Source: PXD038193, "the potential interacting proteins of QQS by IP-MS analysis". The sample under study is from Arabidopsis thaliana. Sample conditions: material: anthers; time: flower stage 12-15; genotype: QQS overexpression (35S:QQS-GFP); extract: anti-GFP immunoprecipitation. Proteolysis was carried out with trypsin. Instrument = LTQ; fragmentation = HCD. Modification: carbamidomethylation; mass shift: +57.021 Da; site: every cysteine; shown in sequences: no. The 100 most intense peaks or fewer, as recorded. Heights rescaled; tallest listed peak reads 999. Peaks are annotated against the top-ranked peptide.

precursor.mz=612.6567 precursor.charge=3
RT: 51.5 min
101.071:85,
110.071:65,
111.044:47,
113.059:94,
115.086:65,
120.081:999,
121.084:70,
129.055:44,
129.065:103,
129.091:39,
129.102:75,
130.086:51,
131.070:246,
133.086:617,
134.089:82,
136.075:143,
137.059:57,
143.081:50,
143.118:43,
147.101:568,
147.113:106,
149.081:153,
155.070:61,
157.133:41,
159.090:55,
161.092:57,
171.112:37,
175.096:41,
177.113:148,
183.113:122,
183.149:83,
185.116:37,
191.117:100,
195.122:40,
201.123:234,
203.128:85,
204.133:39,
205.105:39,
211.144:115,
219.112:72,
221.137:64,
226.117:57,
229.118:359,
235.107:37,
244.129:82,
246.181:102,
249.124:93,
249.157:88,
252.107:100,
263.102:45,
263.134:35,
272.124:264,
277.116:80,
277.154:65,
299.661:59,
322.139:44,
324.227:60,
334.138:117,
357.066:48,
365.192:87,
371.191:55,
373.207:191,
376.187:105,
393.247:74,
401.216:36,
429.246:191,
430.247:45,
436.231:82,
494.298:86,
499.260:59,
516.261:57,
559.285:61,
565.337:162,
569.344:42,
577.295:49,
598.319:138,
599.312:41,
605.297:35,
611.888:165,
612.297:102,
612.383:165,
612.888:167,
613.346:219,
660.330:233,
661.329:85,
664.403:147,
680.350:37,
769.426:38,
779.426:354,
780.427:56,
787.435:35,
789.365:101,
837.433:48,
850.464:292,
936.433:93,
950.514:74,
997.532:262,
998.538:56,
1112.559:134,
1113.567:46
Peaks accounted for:
147.113  y(1)
429.246  y(5)
660.330  y(8)
789.365  y(9)
936.433  y(10)
143.081  b(2)
244.129  b(3)
577.295  b(6)
787.435  b(8)
129.102  y(1)-H2O
130.086  y(1)-NH3
516.261  y(11)-H2O²⁺
226.117  b(3)-H2O
559.285  b(6)-H2O
769.426  b(8)-H2O
115.086  a(2)
272.124  SSP internal
322.139  TGY internal
324.227  LPL internal
334.138  FEG internal
120.081  immonium F
136.075  immonium Y
121.084  immonium F 13C
430.247  y(5) 13C
661.329  y(8) 13C
Suggested sequence: AATGYLPLIFEGSSPGAGK (99%)
Modified residues: none | Mass error: +1.0 ppm | Bonds covered: 9 of 18 | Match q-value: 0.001 | Order not fixed by the main ion series: G4-L6, P7-L8, G12-S14, P15-G18
Probable second peptide in the scan: LDFADVATFVK, 2+, precursor 613.33. Ions: b(2) 229.118, y(2) 246.181, b(3) 376.187, y(3) 393.247, y(4) 494.298, y(5) 565.337, y(6) 664.403, y(7) 779.426, y(8) 850.464, y(9) 997.532, y(10) 1112.559